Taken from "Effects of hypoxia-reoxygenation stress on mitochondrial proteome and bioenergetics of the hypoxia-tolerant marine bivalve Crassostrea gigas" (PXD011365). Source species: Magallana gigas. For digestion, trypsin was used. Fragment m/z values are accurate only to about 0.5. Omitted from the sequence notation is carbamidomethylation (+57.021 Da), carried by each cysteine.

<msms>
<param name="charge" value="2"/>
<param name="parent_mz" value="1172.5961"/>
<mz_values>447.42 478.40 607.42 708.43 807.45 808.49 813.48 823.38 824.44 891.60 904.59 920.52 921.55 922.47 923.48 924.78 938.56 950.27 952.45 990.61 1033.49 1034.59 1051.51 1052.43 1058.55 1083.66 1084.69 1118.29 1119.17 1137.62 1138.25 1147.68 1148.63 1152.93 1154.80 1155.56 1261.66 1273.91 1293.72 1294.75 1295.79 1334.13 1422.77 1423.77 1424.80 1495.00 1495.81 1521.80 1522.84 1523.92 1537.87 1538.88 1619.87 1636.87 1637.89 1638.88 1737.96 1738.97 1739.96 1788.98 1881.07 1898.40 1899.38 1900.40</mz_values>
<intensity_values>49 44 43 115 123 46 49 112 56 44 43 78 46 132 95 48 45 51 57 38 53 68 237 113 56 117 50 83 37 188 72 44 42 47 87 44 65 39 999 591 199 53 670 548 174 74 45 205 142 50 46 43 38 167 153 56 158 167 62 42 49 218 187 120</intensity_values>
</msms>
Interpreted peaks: b4 = 447.42, y4 = 478.40, y6 or b6 = 708.43, y7 = 807.45, y7 isotope = 808.49, b7 = 823.38, b7 isotope = 824.44, b8-18 = 904.59, y8 = 920.52, y8 isotope = 921.55, b8 = 922.47, b8 isotope = 923.48, b9-18 = 1033.49, y18^2 = 1034.59, b9 = 1051.51, b9 isotope = 1052.43, y9 = 1083.66, y9 isotope = 1084.69, b11 = 1261.66, y11 = 1293.72, y11 isotope = 1294.75, y12 = 1422.77, y12 isotope = 1423.77, y13 = 1521.80, y13 isotope = 1522.84, b13 = 1537.87, b13 isotope = 1538.88, y14 or b14 = 1636.87, y15 or b15 = 1737.96, y16-17 = 1881.07
Plausible peptides:
  LYAVCTDVEPIYIVTELMSK 0.99
PTMs: only the fixed ones | Elemental formula: C106H170N22O33S2 | Calculated mass: 2343.1742 Da | Precursor mass error: +1.5 ppm | Explained intensity: 66% | Bonds covered: 9 of 19 | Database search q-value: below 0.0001 | Measured neutral mass: 2343.178 Da